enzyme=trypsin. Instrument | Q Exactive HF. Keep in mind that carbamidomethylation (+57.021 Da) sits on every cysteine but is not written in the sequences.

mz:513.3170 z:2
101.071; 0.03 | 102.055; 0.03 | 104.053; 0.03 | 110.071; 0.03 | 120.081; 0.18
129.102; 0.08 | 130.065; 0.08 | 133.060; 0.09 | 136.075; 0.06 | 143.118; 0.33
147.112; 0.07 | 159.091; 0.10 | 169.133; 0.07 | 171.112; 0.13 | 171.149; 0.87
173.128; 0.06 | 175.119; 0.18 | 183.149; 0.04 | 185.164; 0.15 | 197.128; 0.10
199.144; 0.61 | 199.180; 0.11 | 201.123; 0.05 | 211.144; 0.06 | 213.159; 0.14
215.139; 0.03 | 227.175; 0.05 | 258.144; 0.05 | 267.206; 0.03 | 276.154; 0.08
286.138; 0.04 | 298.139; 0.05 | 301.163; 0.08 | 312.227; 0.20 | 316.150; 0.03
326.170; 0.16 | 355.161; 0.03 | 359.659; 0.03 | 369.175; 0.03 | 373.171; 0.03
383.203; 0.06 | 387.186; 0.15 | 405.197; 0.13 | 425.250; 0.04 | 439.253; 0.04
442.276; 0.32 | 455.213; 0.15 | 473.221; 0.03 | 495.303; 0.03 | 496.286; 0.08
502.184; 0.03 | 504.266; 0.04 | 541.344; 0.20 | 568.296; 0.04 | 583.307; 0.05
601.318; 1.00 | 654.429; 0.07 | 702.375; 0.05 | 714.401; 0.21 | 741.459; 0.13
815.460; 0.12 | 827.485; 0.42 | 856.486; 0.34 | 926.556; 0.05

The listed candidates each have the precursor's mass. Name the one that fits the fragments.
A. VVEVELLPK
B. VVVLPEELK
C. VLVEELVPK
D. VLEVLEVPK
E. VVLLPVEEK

E: VVLLPVEEK. Matches (b and y ions) = 4 for A, 4 for B, 5 for C, 3 for D and 11 for E.

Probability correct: 99%
Fragment ions: 147.11 [y_1] | 276.15 [y_2] | 405.20 [y_3] | 504.27 [y_4] | 601.32 [y_5] | 301.16 [y_5++] | 714.40 [y_6] | 827.49 [y_7] | 926.56 [y_8] | 199.14 [b_2] | 312.23 [b_3] | 129.10 [y_1-H2O] | 258.14 [y_2-H2O] | 387.19 [y_3-H2O] | 583.31 [y_5-H2O] | 171.15 [a_2] | 169.13 [internal PV-CO] | 183.15 [internal LP-CO] | 185.16 [internal VL-CO] | 197.13 [internal PV] | 199.18 [internal LL-CO] | 211.14 [internal LP] | 213.16 [internal VL] | 227.18 [internal LL] | 326.17 [internal PVE] | 439.25 [internal LPVE] | 455.21 [internal PVEE] | 102.06 [immonium E]
Probably co-isolated: AVDSLVPIGR (2+, m/z 513.80): 171.11 [b_2] | 175.12 [y_1] | 286.14 [b_3] | 373.17 [b_4] | 442.28 [y_4] | 541.34 [y_5] | 654.43 [y_6] | 741.46 [y_7] | 856.49 [y_8]